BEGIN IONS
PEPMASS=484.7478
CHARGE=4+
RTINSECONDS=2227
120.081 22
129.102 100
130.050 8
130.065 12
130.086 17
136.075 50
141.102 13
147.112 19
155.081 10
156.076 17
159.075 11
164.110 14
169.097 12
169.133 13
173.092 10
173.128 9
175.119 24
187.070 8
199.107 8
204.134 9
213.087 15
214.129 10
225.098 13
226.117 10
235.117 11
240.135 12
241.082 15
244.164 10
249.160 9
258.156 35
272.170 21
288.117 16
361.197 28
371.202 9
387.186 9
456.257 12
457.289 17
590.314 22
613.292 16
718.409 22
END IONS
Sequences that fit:
1. RTPEEEEAYIKGKEEK (90%)
Modifications: none | Mass error: +1.8 ppm | Matched intensity: 41% | Bonds covered: 5 of 15 | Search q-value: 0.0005 | Neutral mass: 1934.962 Da | Stretches of unproven order: R1-T2, P3-E5, E6-I10, G12-E15
Peaks accounted for: y1-18 = 129.102; imm(Y) = 136.075; b2 = 258.156; y5 = 590.314; y6 = 718.409; y1 = 147.112; y1-17 = 130.086; b5 = 613.292; y3-18 = 387.186

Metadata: Conditions of this sample: material: conidial surface peptides (trypsin shaving); medium: potato dextrose agar. Proteolysis was carried out with trypsin. The mass spectrometer used for acquisition was Q Exactive HF.